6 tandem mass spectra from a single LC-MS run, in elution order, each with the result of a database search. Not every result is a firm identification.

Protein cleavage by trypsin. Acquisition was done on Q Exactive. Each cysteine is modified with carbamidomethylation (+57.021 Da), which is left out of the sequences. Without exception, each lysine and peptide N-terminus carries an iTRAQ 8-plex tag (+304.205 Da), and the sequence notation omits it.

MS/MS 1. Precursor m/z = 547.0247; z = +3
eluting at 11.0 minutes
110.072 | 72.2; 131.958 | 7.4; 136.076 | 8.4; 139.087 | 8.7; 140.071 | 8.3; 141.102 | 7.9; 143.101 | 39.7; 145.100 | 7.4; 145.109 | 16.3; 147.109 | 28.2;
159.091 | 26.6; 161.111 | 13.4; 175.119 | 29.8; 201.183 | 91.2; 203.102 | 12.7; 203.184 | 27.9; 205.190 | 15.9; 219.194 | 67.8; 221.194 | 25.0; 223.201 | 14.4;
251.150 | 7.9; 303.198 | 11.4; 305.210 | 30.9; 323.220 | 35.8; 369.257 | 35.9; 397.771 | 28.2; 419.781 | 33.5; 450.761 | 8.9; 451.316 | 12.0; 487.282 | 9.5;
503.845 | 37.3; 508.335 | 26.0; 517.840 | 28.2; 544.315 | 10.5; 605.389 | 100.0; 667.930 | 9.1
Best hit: KTPVPGK
Est. probability: 0.75
Assigned peaks: y3 2+ at 303.198; intact tag at 305.210; b1 2+ at 369.257; b2 2+ at 419.781; y1 at 451.316; y2 at 508.335; b4 2+ at 517.840; y3 at 605.389

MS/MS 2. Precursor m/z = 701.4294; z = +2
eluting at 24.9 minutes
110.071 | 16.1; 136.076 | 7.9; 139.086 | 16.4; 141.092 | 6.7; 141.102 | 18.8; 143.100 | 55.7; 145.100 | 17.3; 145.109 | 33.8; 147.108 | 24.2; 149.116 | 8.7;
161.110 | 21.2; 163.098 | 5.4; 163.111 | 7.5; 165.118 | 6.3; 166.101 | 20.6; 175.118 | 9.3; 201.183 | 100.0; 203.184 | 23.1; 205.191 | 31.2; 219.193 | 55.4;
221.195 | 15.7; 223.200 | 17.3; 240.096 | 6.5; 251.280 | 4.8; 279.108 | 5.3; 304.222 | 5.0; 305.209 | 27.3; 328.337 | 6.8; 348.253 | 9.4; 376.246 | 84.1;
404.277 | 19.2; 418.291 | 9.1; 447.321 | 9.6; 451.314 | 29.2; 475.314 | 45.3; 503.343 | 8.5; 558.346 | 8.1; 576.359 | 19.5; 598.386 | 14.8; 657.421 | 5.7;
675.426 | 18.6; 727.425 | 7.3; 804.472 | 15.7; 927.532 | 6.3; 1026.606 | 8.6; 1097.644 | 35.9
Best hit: AVTVEFK
Est. probability: 0.85
Mass error: -3.3 ppm
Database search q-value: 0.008
Assigned peaks: intact tag at 305.209; a1 at 348.253; b1 at 376.246; a2 at 447.321; y1 at 451.314; b2 at 475.314; b3-H2O at 558.346; b3 at 576.359; y2 at 598.386; b4-H2O at 657.421; b4 at 675.426; y3 at 727.425; b5 at 804.472; y5 at 927.532; y6 at 1026.606

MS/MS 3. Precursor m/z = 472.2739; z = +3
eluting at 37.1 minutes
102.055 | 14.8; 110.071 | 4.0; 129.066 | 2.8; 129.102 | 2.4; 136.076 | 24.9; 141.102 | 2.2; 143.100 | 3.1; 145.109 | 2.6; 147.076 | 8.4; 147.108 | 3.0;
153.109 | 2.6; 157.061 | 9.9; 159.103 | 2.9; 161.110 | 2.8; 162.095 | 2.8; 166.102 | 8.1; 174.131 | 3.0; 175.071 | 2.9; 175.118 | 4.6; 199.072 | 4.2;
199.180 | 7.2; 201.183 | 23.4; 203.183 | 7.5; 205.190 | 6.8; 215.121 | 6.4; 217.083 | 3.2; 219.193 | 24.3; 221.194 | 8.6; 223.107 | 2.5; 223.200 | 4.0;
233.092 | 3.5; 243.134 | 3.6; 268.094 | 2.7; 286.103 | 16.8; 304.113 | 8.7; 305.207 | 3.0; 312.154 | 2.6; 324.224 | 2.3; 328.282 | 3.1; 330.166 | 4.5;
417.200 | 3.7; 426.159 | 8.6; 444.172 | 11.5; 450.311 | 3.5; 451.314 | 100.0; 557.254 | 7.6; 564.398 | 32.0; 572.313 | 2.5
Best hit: no peptide assigned

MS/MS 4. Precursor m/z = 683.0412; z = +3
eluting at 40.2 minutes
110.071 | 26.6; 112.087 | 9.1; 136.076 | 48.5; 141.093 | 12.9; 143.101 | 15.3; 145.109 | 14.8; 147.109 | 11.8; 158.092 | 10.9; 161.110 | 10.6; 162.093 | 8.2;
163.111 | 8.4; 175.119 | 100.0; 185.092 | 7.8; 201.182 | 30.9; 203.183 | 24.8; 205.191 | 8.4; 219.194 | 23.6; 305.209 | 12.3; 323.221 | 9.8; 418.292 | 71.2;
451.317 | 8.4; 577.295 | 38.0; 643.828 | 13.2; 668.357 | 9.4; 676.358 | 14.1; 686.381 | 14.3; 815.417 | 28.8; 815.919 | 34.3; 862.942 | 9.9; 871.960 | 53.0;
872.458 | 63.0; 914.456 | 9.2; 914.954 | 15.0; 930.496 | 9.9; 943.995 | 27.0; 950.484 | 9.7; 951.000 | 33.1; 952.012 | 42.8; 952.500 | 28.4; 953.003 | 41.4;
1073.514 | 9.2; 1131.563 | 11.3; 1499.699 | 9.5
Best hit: ILTERGYSFVTTAER
Est. probability: 0.85
Mass error: -1.7 ppm
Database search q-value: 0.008
Assigned peaks: R-NH3 immonium at 112.087; Y immonium at 136.076; y1-NH3 at 158.092; y1 at 175.119; b1 at 418.292; y5 at 577.295; y11 2+ at 643.828; y6 at 676.358; b9 2+ at 686.381; y14 2+ at 815.417; y14 2+ M+1 at 815.919; y9 at 1073.514; y13-NH3 at 1499.699

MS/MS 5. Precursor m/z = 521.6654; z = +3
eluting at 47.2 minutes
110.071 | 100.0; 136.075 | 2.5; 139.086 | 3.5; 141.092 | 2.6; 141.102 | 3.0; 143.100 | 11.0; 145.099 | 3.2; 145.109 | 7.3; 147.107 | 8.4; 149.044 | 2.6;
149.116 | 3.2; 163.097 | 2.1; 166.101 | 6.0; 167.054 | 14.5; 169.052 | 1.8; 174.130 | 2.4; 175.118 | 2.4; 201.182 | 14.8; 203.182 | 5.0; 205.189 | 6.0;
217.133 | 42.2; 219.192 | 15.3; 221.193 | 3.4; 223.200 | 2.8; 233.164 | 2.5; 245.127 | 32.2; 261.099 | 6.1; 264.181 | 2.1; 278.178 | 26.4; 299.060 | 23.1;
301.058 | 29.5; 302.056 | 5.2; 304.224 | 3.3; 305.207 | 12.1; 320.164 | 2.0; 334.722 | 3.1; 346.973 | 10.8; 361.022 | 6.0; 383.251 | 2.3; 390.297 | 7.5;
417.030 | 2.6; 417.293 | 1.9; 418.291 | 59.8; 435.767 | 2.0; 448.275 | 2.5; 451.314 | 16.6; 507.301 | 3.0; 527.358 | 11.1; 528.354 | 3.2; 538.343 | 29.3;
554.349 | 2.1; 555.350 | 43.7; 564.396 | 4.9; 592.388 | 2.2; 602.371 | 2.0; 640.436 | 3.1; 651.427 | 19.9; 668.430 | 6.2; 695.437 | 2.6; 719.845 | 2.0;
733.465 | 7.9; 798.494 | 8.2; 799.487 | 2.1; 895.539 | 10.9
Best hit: IHIPFISK
Est. probability: 0.95
Mass error: -4.0 ppm
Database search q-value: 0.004
Assigned peaks: H immonium at 110.071; internal PF-CO at 217.133; internal PF at 245.127; b2 2+ at 278.178; intact tag at 305.207; b3 2+ at 334.722; b4 2+ at 383.251; a1 at 390.297; b1 at 418.291; y5 2+ at 448.275; y1 at 451.314; a2 at 527.358; y2 at 538.343; b2 at 555.350; a3 at 640.436; y3 at 651.427; b3 at 668.430; y4 at 798.494; y5 at 895.539

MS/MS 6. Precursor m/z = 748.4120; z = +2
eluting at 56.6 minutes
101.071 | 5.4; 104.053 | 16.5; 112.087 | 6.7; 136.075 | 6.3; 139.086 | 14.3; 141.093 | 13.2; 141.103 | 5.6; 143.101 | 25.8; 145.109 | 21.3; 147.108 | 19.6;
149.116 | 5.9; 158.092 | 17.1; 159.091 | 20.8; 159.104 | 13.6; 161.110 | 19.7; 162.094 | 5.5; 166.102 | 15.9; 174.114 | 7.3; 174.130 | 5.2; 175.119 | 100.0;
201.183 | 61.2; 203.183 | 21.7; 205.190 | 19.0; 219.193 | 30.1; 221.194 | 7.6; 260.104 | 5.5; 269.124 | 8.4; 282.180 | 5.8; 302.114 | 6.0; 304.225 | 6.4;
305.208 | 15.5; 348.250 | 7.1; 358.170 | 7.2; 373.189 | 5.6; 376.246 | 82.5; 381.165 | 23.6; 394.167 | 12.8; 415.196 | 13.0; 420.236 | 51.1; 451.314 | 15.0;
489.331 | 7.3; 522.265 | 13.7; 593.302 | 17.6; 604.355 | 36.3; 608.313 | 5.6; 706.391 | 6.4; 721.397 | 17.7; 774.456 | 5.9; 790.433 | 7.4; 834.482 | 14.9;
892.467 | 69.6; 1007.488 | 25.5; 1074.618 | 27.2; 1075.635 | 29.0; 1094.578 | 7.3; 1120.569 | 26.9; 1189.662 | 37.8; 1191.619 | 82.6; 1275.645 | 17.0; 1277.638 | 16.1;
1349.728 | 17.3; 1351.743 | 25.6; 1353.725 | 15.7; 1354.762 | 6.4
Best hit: no confident match